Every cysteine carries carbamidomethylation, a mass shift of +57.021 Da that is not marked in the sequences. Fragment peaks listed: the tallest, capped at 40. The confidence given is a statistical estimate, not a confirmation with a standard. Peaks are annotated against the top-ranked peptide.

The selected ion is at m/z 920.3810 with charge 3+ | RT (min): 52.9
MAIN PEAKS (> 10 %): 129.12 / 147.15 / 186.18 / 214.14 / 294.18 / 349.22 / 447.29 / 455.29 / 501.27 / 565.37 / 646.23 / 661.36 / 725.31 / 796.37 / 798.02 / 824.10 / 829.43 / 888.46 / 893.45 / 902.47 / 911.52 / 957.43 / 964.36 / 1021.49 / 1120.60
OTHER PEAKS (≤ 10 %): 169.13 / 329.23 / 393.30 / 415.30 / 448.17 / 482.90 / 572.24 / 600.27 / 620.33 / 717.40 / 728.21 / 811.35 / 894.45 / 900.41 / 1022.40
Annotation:
147.15,y(1) +K
294.18,y(2) +M[+15.9949]
393.30,y(3) +V
565.37,y(5) +GD
725.31,y(6) +C
796.37,y(7) +A
893.45,y(8) +P
447.29,y(8)²⁺
964.36,y(9) +A
482.90,y(9)²⁺
1021.49,y(10) +G
1120.60,y(11) +V
214.14,b(2) +NV
620.33,b(6)
129.12,y(1)-H2O
717.40,b(7)-NH3
811.35,b(16)-H2O²⁺
186.18,a(2)
894.45,y(8) iso1
1022.40,y(10) iso1
Candidates:
#1 NVGSFDNNDDNVGSGM[+15.9949]VGAPACGDVM[+15.9949]K - 90%
Precursor error: -2.1 ppm; Intensity explained: 55%; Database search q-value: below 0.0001; Measured neutral mass: 2758.121 Da

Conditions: Conditions of this sample: organism: Salmonella enterica serovar Typhimurium; material: cells; medium: M9CA medium with glucose. The sample was digested using trypsin. Tandem mass spectra were obtained on Orbitrap Fusion Lumos. Fragments were measured at unit resolution, so match them within 0.5 m/z.